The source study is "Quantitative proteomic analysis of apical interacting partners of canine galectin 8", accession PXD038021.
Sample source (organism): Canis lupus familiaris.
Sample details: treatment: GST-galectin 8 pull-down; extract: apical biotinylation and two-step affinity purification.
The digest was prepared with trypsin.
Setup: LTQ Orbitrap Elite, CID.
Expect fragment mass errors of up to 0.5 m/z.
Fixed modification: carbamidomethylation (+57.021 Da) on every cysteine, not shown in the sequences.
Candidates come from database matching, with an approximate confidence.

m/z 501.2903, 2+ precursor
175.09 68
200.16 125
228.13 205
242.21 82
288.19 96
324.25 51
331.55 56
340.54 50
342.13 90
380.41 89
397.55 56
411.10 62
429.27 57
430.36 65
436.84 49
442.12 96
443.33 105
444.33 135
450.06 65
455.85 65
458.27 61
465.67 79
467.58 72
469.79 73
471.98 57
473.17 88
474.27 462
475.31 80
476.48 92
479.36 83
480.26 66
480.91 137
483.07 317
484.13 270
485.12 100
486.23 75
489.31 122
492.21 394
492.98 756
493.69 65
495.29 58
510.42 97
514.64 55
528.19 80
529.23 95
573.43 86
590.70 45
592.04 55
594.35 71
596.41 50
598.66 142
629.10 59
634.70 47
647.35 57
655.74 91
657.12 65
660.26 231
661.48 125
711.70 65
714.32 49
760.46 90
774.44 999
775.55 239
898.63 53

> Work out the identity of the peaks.
- 175.09: y(1)
- 288.19: y(2)
- 474.27: y(4)
- 573.43: y(5)
- 660.26: y(6)
- 774.44: y(7)
- 444.33: y(8)(2+)
- 228.13: b(2)
- 342.13: b(3)
- 429.27: b(4)
- 528.19: b(5)
- 714.32: b(7)
- 324.25: b(3)-H2O
- 411.10: b(4)-H2O
- 200.16: a(2)
- 492.21: parent-H2O(2+)
- 475.31: y(4) 13C
- 775.55: y(7) 13C

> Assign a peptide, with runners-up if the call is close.
NLNSVSVLR
Probability correct: 99%

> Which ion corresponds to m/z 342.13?
The ion observed at m/z 342.13 is b(3). It represents the first 3 residues (NLN), charge 1+.

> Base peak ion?
m/z 774.44 is y(7): the last 7 residues (NSVSVLR), charge 1+.